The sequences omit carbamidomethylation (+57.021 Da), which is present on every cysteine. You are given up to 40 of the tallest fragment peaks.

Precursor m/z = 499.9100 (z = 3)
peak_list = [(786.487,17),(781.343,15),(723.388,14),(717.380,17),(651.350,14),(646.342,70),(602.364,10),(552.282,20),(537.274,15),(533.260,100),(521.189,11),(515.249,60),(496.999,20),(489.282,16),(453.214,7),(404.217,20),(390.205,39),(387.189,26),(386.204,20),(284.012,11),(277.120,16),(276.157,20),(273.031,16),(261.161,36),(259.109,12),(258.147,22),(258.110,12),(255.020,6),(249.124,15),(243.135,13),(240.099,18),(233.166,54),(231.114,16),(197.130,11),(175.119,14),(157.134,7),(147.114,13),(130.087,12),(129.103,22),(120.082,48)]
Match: FIEFEDALEQEK, 99%
Formula: C68H100N14O24; Calculated mass: 1496.7035 Da; Error: +3.1 ppm; From protein: C-Jun-amino-terminal kinase-interacting protein 3 (MAPK8IP3, Q9UPT6); Protein's organism: Homo sapiens
Annotated peaks:
m/z 120.082: F immonium
m/z 129.103: y1-H2O
m/z 130.087: y1-NH3
m/z 147.114: y1
m/z 233.166: a2
m/z 240.099: EQ-H2O internal
m/z 243.135: IE internal
m/z 249.124: EF-CO internal
m/z 258.110: EQ internal
m/z 258.147: y2-H2O
m/z 259.109: EF-H2O internal
m/z 261.161: b2
m/z 276.157: y2
m/z 277.120: EF internal
m/z 386.204: y3-H2O
m/z 387.189: y3-NH3
m/z 390.205: b3
m/z 404.217: y3
m/z 515.249: y4-H2O
m/z 521.189: EFED internal
m/z 533.260: y4
m/z 537.274: b4
m/z 646.342: y5
m/z 717.380: y6
m/z 781.343: b6

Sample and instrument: Taxonomy: Homo sapiens. Peptides were generated by digestion with trypsin. Acquired with HCD fragmentation.